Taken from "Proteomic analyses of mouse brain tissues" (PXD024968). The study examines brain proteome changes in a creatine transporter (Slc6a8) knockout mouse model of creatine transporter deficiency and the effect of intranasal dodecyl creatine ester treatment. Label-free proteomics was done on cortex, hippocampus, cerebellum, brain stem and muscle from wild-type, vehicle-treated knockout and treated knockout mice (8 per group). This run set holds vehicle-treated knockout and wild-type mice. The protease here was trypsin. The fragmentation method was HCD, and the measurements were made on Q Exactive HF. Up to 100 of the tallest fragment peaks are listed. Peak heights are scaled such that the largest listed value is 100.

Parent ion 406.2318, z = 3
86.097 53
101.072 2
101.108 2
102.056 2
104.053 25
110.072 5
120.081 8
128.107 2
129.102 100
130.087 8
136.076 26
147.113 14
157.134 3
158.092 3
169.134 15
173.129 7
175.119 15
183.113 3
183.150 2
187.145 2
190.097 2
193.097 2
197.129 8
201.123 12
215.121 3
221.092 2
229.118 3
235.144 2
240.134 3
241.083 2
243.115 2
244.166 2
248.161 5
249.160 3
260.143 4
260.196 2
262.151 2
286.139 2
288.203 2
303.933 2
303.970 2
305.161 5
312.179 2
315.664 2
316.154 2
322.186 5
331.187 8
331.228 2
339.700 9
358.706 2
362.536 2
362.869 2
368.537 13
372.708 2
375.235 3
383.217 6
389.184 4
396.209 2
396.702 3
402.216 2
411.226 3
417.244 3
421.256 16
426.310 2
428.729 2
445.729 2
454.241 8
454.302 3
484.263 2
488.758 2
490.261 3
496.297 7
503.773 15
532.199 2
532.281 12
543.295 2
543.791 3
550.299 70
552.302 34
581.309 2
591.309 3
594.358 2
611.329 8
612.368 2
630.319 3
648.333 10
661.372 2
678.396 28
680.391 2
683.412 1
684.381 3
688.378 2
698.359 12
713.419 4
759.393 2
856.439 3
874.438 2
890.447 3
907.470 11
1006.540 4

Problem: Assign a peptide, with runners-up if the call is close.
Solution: IPVNNRFQTK
Reliability: secure
Other candidates: none

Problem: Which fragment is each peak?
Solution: y(1)-H2O 129.102, immonium L/I 86.097, y(9)^2 552.302, y(8)^2 503.773, y(1) 147.113, y(9)^3 368.537, y(7) 907.470, y(7)^2 454.241, immonium F 120.081, y(1)-NH3 130.087, y(2) 248.161, y(8) 1006.540, y(7)-NH3 890.447, y(9)-NH3^2 543.791, y(4)^2 262.151, immonium K 101.108, internal VNNR 484.263, y(9)-H2O^2 543.295, y(5)-H2O 661.372, y(7)-NH3^2 445.729, immonium Q 101.072, a(2) 183.150